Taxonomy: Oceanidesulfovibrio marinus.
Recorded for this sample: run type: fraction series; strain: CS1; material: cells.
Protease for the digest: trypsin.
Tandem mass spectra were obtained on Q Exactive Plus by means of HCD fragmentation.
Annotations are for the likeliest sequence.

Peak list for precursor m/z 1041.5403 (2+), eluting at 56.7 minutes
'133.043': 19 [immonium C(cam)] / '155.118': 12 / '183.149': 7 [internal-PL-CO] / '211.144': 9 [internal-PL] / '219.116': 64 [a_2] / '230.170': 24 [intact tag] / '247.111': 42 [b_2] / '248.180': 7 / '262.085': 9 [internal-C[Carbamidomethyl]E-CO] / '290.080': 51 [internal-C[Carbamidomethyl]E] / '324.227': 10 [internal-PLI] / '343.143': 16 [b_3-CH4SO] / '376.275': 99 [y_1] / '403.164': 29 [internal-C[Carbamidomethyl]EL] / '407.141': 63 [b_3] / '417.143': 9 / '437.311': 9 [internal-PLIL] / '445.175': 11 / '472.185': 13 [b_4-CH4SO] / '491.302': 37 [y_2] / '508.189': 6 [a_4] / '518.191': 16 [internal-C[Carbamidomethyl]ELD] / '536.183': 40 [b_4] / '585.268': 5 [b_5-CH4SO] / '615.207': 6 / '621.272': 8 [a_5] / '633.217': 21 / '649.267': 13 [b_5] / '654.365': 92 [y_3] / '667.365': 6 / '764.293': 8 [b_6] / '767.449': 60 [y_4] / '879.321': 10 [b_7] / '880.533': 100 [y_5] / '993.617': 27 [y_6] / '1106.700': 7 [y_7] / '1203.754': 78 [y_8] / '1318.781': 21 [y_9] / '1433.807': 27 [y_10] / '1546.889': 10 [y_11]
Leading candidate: M[Oxidation]VC[Carbamidomethyl]ELDDPLILIYDK[TMT6plex] - confident, 99%
Mass error: +1.6 ppm; Explained intensity: 93%; Bond coverage: 13 of 14; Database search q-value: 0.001; Taxon: Oceanidesulfovibrio marinus; Precursor neutral mass: 2081.066 Da; Order not shown by the fragments: M1-V2